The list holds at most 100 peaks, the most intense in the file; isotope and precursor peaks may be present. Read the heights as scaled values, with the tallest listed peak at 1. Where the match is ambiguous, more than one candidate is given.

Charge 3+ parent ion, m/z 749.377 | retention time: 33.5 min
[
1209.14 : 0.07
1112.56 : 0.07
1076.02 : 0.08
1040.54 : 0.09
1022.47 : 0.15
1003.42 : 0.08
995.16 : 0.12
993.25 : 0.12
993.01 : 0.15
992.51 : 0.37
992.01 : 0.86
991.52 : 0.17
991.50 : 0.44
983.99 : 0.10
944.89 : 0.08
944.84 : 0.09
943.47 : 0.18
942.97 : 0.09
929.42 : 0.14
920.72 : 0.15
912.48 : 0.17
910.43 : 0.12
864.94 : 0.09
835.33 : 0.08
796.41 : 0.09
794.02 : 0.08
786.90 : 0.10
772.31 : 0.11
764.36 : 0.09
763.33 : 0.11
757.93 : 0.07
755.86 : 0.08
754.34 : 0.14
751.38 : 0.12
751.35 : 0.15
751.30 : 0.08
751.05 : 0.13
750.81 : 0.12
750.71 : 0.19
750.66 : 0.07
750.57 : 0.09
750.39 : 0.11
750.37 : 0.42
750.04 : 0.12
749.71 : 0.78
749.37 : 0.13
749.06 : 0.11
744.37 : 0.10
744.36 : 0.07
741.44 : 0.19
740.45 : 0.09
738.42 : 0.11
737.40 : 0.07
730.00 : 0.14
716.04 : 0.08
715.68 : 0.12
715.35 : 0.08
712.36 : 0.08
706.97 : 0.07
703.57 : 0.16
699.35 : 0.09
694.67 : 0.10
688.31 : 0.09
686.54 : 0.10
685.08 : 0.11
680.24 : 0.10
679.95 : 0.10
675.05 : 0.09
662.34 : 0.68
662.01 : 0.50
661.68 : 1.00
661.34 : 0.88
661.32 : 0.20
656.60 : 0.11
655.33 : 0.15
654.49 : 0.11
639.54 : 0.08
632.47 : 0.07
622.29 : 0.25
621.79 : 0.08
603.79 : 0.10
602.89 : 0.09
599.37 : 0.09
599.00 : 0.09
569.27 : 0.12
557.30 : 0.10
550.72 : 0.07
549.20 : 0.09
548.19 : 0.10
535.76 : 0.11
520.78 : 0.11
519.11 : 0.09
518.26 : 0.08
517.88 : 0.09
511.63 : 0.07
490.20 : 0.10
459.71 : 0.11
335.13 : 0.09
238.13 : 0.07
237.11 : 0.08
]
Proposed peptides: {"TYPASHDLHLAQGDPNQLLR": "likely, 80%"}
Marked peaks:
- 520.78: y9++
- 603.79: b11++
- 661.34: y18+++
- 661.68: y18+++ isotope
- 662.01: y18+++ 2nd isotope
- 662.34: y18+++ 3rd isotope
- 740.45: y6
- 749.37: precursor+++
- 772.31: b7
- 786.90: y14-NH3++
- 912.48: y8
- 942.97: y17++
- 943.47: y17++ isotope
- 991.52: y18++
- 1022.47: b9
- 1040.54: y9

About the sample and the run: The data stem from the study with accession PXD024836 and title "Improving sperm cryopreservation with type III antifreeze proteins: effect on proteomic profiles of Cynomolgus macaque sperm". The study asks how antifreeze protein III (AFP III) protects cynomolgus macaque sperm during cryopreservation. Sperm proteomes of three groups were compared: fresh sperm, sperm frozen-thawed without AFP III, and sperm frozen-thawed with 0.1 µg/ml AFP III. Experimental condition: organism: Macaca fascicularis; material: sperm. Digestion: trypsin. Which instrument? timsTOF Pro.